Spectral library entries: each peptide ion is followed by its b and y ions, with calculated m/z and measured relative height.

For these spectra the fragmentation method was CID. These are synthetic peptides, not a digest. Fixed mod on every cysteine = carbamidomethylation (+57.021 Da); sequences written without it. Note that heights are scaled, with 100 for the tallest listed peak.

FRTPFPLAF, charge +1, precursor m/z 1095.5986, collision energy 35
304.1768 [1%] <b2>
350.2074 [1%] <y3>
405.2245 [9%] <b3>
447.2602 [25%] <y4>
502.2773 [2%] <b4>
594.3286 [5%] <y5>
649.3456 [17%] <b5>
691.3813 [14%] <y6>
746.3984 [3%] <b6>
792.4291 [13%] <y7>
859.4825 [11%] <b7>
930.5196 [71%] <b8>
948.5302 [100%] <y8>

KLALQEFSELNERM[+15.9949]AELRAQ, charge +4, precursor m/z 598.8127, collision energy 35
218.1135 [1%] <y2>
242.1863 [2%] <b2>
244.1530 [1%] <y4^2+>
277.6867 [5%] <b5^2+>
308.6743 [1%] <y5^2+>
313.2234 [3%] <b3>
342.2080 [5%] <b6^2+>
344.1928 [2%] <y6^2+>
373.8574 [1%] <y9^3+>
374.2146 [3%] <y3>
415.7422 [7%] <b7^2+>
417.7105 [2%] <y7^2+>
426.3075 [16%] <b4>
459.2582 [15%] <b8^2+>
487.2987 [24%] <y4>
492.5806 [7%] <y12^3+>
495.7611 [11%] <y8^2+>
520.2790 [9%] <b13^3+>
521.5912 [18%] <y13^3+>
523.7795 [19%] <b9^2+>
554.3661 [13%] <b5>
560.2824 [14%] <y9^2+>
569.2908 [17%] <b14^3+>
580.3215 [65%] <b10^2+>
592.9698 [1%] <b15^3+>
613.6282 [3%] <y15^3+>
616.3413 [13%] <y5>
617.3038 [100%] <y10^2+>
635.9840 [48%] <b16^3+>
637.3430 [21%] <b11^2+>
656.3145 [5%] <y16^3+>
673.8459 [65%] <y11^2+>
683.4086 [27%] <b6>
687.3784 [7%] <y6>
694.0091 [5%] <y17^3+>
701.8643 [21%] <b12^2+>
717.6882 [3%] <y18^3+>
725.7124 [6%] <b18^3+>
738.3672 [35%] <y12^2+>
749.3914 [28%] <b19^3+>
755.3828 [7%] <y19^3+>
779.9149 [22%] <b13^2+>
781.8832 [84%] <y13^2+>
830.4771 [13%] <b7>
834.4138 [6%] <y7>
853.4326 [16%] <b14^2+>
855.4174 [12%] <y14^2+>
888.9511 [6%] <b15^2+>
917.5091 [7%] <b8>
919.9387 [7%] <y15^2+>
953.4724 [4%] <b16^2+>
983.9680 [1%] <y16^2+>
990.5150 [1%] <y8>
1046.5516 [15%] <b9>
1123.5835 [1%] <b19^2+>
1132.5706 [1%] <y19^2+>
1159.6357 [2%] <b10>

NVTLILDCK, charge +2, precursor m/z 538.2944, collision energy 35
214.1186 [22%] <b2>
268.1309 [1%] <y4^2+>
307.1435 [16%] <y2>
315.1663 [5%] <b3>
381.2149 [1%] <y6^2+>
422.1704 [24%] <y3>
428.2504 [8%] <b4>
431.7388 [2%] <y7^2+>
481.2730 [2%] <y8^2+>
541.3344 [1%] <b5>
648.3385 [28%] <y5>
654.4185 [14%] <b6>
761.4226 [18%] <y6>
769.4454 [6%] <b7>
862.4703 [100%] <y7>
929.4761 [2%] <b8>
961.5387 [1%] <y8>

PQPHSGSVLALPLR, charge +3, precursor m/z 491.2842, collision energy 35
144.6051 [1%] <y2^2+>
175.1190 [4%] <y1>
193.1315 [4%] <y3^2+>
226.1186 [15%] <b2>
230.6188 [1%] <b4^2+>
249.6736 [4%] <y4^2+>
274.1348 [2%] <b5^2+>
285.1921 [2%] <y5^2+>
288.2030 [2%] <y2>
302.6455 [7%] <b6^2+>
341.7342 [10%] <y6^2+>
346.1616 [9%] <b7^2+>
385.2558 [59%] <y3>
391.2683 [4%] <y7^2+>
395.6957 [41%] <b8^2+>
452.2378 [100%] <b9^2+>
460.2303 [9%] <b4>
498.3398 [45%] <y4>
544.2984 [28%] <b11^2+>
547.2623 [4%] <b5>
569.3770 [80%] <y5>
575.3406 [4%] <y11^2+>
592.8248 [7%] <b12^2+>
604.2838 [6%] <b6>
623.8669 [23%] <y12^2+>
649.3668 [4%] <b13^2+>
682.4610 [37%] <y6>
687.8962 [11%] <y13^2+>
691.3158 [6%] <b7>
781.5294 [2%] <y7>
790.3842 [15%] <b8>
868.5615 [3%] <y8>
903.4683 [3%] <b9>
925.5829 [1%] <y9>
974.5054 [4%] <b10>
1012.6149 [1%] <y10>
1087.5895 [1%] <b11>